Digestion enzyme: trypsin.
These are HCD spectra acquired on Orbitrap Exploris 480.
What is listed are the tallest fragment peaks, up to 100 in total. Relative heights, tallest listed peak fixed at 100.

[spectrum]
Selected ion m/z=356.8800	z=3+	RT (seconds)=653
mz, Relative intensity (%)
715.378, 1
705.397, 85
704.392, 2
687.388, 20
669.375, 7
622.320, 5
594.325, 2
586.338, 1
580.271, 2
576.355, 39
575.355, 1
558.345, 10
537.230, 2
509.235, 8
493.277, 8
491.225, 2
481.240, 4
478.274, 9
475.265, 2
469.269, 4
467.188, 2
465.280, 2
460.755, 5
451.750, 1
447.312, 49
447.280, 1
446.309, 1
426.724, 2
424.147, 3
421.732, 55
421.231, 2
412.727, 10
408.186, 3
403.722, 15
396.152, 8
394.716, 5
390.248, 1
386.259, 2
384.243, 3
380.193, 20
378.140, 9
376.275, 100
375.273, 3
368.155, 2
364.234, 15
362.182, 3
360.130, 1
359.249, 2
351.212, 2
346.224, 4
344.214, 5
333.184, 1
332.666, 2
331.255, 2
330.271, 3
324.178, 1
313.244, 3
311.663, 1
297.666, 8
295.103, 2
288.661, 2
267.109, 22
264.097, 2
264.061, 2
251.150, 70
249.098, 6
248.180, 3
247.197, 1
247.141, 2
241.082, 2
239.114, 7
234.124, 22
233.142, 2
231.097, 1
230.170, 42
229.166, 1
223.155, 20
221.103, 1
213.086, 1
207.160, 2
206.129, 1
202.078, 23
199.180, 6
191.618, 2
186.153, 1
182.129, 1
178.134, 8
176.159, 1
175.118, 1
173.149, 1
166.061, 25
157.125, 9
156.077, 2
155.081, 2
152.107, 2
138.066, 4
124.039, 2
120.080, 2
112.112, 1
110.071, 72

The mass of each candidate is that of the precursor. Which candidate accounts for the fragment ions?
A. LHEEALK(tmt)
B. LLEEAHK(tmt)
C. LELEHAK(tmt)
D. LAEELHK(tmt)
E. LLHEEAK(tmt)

Candidate E: LLHEEAK(tmt). b and y ions matched to peaks: 6 for A, 3 for B, 5 for C, 2 for D and 11 for E.

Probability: 0.99
Peaks accounted for: y1 at 376.275 | y2 at 447.312 | y3 at 576.355 | y4 at 705.397 | y5(2+) at 421.732 | y6(2+) at 478.274 | b3 at 364.234 | b4 at 493.277 | b4(2+) at 247.141 | b5 at 622.320 | b5(2+) at 311.663 | y1-NH3 at 359.249 | y3-H2O at 558.345 | y4-H2O at 687.388 | y5-H2O(2+) at 412.727 | y6-H2O(2+) at 469.269 | b3-H2O at 346.224 | b4-H2O at 475.265 | a2 at 199.180 | a4 at 465.280 | a5 at 594.325 | int(LH-CO) at 223.155 | int(HE-CO) at 239.114 | int(HE-H2O) at 249.098 | int(LH) at 251.150 | int(HE) at 267.109 | int(LHE-H2O) at 362.182 | int(HEE-H2O) at 378.140 | int(LHE) at 380.193 | int(HEE) at 396.152 | int(HEEA) at 467.188 | int(LHEE) at 509.235 | imm. H at 110.071 | tag ion at 230.170